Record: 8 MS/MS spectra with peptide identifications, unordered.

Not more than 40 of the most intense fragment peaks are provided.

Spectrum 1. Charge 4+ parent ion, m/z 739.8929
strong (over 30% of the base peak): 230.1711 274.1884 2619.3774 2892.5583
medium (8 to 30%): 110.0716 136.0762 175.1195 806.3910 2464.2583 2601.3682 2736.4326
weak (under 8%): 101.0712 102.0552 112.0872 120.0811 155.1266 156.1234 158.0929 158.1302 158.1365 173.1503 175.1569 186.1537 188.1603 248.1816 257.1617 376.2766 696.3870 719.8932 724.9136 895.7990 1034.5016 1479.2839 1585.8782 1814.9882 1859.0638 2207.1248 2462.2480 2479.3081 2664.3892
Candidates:
1. [TMT6plex]-M[Oxidation]TNYDVEHTIK[TMT6plex]K[TMT6plex]EMSGDVR - 0.85
Annotation: E immonium 102.06; H immonium 110.07; R-NH3 immonium 112.09; Y immonium 136.08; y1-NH3 158.09; y1 175.12; tag ion 230.17; y2-NH3 257.16; y2 274.19; b5-CH4SO 806.39; b7-CH4SO 1034.50; y12 1859.06; y17 2479.31; b17-CH4SO 2619.38

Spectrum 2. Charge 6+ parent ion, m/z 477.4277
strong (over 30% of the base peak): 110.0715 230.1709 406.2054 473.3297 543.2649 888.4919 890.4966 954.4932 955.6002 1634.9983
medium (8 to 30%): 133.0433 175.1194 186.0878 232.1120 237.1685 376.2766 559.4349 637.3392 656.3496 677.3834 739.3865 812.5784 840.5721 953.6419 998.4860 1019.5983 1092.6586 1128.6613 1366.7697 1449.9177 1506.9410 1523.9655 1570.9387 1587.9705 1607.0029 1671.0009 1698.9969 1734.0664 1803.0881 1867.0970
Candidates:
1. [TMT6plex]-K[TMT6plex]M[Oxidation]GIDHK[TMT6plex]GQVC[Carbamidomethyl]VM[Oxidation]IHSGSR - 0.90
Annotation: H immonium 110.07; C(cam) immonium 133.04; y1 175.12; tag ion 230.17; y4 406.21; y5 543.26; a1 559.43; y6 656.35; y7-CH4SO 739.39; b4-CH4SO 840.57; b5-CH4SO 955.60; y9-CH4SO 998.49; b5 1019.60; b6-CH4SO 1092.66; b7-CH4SO 1449.92; b8-CH4SO 1506.94; b8 1570.94; b9-CH4SO 1635.00; a9 1671.00; b9 1699.00; b10-CH4SO 1734.07

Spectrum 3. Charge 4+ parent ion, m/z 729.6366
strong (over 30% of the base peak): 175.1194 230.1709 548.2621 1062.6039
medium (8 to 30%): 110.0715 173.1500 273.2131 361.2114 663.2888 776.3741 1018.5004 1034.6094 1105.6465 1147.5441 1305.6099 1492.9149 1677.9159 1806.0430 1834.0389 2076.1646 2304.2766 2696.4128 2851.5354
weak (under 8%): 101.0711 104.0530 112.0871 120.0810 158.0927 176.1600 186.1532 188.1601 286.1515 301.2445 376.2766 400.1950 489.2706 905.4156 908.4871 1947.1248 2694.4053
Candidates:
1. [TMT6plex]-MQK[TMT6plex]TDK[TMT6plex]TM[Oxidation]TELEIDMNQR - 0.99
Annotation: Q immonium 101.07; M immonium 104.05; R-NH3 immonium 112.09; y1-NH3 158.09; y1 175.12; tag ion 230.17; y2-NH3 286.15; b1 361.21; y3-NH3 400.20; b2 489.27; y4 548.26; y5 663.29; y6 776.37; y7 905.42; y8 1018.50; a5 1034.61; b5 1062.60; y9 1147.54; b10-CH4SO 1834.04; b11-CH4SO 1947.12; b12-CH4SO 2076.16; b14-CH4SO 2304.28

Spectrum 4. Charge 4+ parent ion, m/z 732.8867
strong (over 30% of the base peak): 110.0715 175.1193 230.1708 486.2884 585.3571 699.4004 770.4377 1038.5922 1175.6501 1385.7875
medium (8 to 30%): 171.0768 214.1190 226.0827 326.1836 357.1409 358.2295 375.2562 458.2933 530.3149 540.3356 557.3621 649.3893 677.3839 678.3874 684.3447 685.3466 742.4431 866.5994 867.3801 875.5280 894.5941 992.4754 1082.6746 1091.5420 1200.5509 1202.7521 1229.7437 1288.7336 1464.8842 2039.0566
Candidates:
1. [TMT6plex]-GAQVNAVNQNGC[Carbamidomethyl]TPLHYAASK[TMT6plex]NR - 0.99
Annotation: H immonium 110.07; y1 175.12; int(VN) 214.12; tag ion 230.17; b2 358.23; a3 458.29; b3 486.29; a4 557.36; b4 585.36; b5 699.40; a6 742.44; b6 770.44; y6 875.53; y7 1038.59; y8 1175.65; y9 1288.73; y10 1385.79

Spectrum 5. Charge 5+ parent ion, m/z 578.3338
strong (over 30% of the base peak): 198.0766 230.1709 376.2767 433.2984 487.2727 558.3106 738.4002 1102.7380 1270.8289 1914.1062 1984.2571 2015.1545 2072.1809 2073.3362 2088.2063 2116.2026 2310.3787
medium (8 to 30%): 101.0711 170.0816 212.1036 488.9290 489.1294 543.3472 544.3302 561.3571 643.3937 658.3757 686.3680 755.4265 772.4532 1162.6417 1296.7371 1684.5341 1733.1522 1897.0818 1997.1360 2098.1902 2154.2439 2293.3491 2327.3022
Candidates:
1. [TMT6plex]-AEGAQNQGK[TMT6plex]K[TMT6plex]VDTTPNQGK[TMT6plex] - 0.99
Annotation: Q immonium 101.07; int(PN) 212.10; tag ion 230.17; y1 376.28; y2 433.30; b3 487.27; y3-H2O 543.35; y3-NH3 544.33; b4 558.31; y3 561.36; y4-NH3 658.38; b5 686.37; y5-NH3 755.43; y5 772.45; b12-NH3 1897.08; b12 1914.11; b13-H2O 1997.14; b13 2015.15; a14 2088.21; b14-H2O 2098.19; b14 2116.20; b16 2327.30

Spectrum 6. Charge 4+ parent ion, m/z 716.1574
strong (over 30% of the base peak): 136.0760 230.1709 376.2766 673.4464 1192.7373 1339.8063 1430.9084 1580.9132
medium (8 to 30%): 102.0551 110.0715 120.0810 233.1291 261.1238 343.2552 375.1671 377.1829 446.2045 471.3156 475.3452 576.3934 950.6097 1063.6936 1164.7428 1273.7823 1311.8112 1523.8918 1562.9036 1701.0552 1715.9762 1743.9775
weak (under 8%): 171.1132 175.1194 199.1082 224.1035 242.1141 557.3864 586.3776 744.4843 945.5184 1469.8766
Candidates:
1. [TMT6plex]-YK[TMT6plex]LSLEFPSGYPYNAPTVK[TMT6plex] - 0.99
Annotation: E immonium 102.06; F immonium 120.08; Y immonium 136.08; int(PT-CO) 171.11; int(PT) 199.11; int(PSG-H2O) 224.10; tag ion 230.17; int(YP-CO) 233.13; int(PSG) 242.11; int(YP) 261.12; int(PYN) 375.17; y1 376.28; int(PYNA) 446.20; y2 475.35; y3 576.39; y4 673.45; y5 744.48; b4 950.61; b5 1063.69; a6 1164.74; b6 1192.74; a7 1311.81; b7 1339.81; b9 1523.89; b10-H2O 1562.90; b10 1580.91; a11 1715.98; b11 1743.98

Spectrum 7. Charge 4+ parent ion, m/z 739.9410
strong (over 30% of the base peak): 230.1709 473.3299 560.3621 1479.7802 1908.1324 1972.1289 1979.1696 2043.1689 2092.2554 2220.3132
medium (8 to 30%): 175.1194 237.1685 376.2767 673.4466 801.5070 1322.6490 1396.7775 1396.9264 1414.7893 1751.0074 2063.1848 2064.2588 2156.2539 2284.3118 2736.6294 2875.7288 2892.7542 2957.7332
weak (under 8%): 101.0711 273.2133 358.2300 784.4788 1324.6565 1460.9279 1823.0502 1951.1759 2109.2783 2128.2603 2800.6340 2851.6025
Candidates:
1. [TMT6plex]-AAM[Oxidation]K[TMT6plex]GLGK[TMT6plex]PGGQGDAIQLSPK[TMT6plex] - 0.90
Annotation: Q immonium 101.07; tag ion 230.17; y2++ 237.17; a1 273.21; y1 376.28; y2 473.33; y3 560.36; y4 673.45; y5-NH3 784.48; y5 801.51; b8-CH4SO 1396.93; b8 1460.93; b14-CH4SO 1908.13; b14 1972.13; b15-CH4SO 1979.17; b15 2043.17; b16-CH4SO 2092.26; a16 2128.26; b16 2156.25; b17-CH4SO 2220.31; b17 2284.31

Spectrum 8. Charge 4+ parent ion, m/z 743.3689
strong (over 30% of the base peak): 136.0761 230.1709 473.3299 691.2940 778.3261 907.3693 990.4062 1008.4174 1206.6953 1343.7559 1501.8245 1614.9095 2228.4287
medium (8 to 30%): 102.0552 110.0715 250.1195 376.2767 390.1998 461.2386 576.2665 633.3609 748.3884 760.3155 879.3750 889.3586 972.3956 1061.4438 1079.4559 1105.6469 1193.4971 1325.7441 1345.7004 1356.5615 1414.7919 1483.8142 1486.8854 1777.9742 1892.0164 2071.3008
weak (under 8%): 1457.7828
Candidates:
1. [TMT6plex]-C[Carbamidomethyl]ADDSETANYISAHTK[TMT6plex]DC[Carbamidomethyl]PK[TMT6plex] - 0.99
Annotation: E immonium 102.06; H immonium 110.07; Y immonium 136.08; tag ion 230.17; y1 376.28; b1 390.20; b2 461.24; y2 473.33; b3 576.27; y3 633.36; b4 691.29; y4 748.39; b5-H2O 760.32; b5 778.33; a6 879.38; b6-H2O 889.36; b6 907.37; b7-H2O 990.41; b7 1008.42; b8-H2O 1061.44; b8 1079.46; y5 1105.65; b9 1193.50; y6 1206.70; y7-H2O 1325.74; y7 1343.76; b10 1356.56; y8 1414.79; y9-H2O 1483.81; y9 1501.82; y10 1614.91; y11 1777.97; y12 1892.02

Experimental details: Organism(s): Homo sapiens. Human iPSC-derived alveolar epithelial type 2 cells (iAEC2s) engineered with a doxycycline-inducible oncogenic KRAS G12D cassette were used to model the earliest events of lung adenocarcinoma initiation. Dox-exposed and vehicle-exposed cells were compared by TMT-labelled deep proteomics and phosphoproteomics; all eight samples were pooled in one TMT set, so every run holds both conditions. Enzymatic digestion was performed using trypsin. Analysis was carried out on Q Exactive HF-X. Charge deconvolution was applied to those fragments whose charge was readable.